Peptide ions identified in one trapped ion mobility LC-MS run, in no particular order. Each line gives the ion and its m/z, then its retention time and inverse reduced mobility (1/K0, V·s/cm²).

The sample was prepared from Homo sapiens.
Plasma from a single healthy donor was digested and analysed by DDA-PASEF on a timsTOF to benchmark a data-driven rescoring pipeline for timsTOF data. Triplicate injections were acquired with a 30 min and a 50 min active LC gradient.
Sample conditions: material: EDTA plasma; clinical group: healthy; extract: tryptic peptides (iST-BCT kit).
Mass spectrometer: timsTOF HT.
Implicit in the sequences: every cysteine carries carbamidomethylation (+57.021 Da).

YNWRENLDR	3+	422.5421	27.9	0.717
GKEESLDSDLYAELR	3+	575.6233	46.5	0.863
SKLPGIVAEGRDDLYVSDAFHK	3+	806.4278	46.7	1.057
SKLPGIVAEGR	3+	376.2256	27.2	0.726
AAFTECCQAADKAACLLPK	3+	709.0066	42.3	0.978
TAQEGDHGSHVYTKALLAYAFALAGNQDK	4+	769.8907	51.0	1.040
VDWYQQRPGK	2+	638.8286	23.6	0.931
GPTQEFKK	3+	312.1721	7.4	0.668
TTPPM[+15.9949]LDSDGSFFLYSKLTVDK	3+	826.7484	51.1	1.071
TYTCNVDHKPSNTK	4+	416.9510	6.5	0.761
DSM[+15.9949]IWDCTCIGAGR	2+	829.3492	45.9	1.058
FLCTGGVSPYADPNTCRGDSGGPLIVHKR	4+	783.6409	42.9	1.036
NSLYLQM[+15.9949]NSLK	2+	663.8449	30.8	0.971
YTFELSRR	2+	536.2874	29.6	0.884
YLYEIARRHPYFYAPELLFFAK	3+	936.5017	51.4	1.072
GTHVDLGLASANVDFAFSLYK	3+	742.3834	51.5	1.062
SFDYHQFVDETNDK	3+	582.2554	45.0	0.793
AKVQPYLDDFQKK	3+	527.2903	29.8	0.794
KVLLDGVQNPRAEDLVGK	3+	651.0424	41.5	0.911
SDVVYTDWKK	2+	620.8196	27.5	0.955
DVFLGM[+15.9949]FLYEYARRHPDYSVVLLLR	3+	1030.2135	51.9	1.152
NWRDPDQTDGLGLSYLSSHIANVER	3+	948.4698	50.0	1.043
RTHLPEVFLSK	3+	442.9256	37.5	0.764
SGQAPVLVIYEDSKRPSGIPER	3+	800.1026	46.5	1.019
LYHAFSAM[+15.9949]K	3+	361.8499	17.8	0.731
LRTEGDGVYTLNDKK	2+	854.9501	20.7	1.074
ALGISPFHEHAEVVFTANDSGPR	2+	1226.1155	47.2	1.263
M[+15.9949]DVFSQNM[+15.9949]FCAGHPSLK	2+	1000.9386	43.2	1.171
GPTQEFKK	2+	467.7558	7.4	0.805
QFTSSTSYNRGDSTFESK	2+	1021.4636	24.2	1.181
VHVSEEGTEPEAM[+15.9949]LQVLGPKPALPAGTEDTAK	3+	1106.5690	46.8	1.112
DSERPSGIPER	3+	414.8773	13.6	0.769
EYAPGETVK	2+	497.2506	14.2	0.840
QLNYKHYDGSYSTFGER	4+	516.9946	30.9	0.831